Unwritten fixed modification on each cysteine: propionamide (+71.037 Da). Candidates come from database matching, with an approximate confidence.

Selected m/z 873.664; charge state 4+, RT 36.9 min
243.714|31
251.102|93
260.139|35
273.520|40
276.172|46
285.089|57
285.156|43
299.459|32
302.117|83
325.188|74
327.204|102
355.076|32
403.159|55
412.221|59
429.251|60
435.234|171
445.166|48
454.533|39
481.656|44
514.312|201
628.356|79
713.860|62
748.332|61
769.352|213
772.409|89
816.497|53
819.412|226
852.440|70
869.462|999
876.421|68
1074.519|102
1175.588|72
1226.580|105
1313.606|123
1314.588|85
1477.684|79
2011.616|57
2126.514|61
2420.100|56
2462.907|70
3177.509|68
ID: LNVFKNDQDTWDYTNPNLSGQGDPGSNPNKR
Posterior probability: 90%
Modified residues: none; Matched intensity: 66%; Bonds covered: 12 of 30; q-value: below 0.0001; From protein: Heterogeneous nuclear ribonucleoprotein L (HNRNPL, P14866); Precursor neutral mass: 3490.627 Da; Order taken from the database: L1-V3, F4-D9, W11-T14, P16-N17, G20-D23, G25-S26, P28-R31
Fragment annotation: 276.172 is int(FK); 302.117 is int(WD); 325.188 is int(PNL); 327.204 is b_3; 412.221 is int(PNLS); 435.234 is y_8²⁺; 514.312 is y_4; 628.356 is y_5; 713.860 is y_14²⁺; 772.409 is y_7; 819.412 is y_16²⁺; 852.440 is y_8-NH3; 869.462 is y_8; 876.421 is y_17²⁺; 1074.519 is b_9; 1175.588 is b_10; 1226.580 is y_12; 1313.606 is y_13

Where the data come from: This sample is of Homo sapiens origin. Recorded for this sample: material: primary hepatic stellate cells; treatment: vehicle (PBS); time: 1 h; extract: anti-His tag co-immunoprecipitation. Digestion enzyme: trypsin. Which instrument and fragmentation? Orbitrap Fusion and HCD.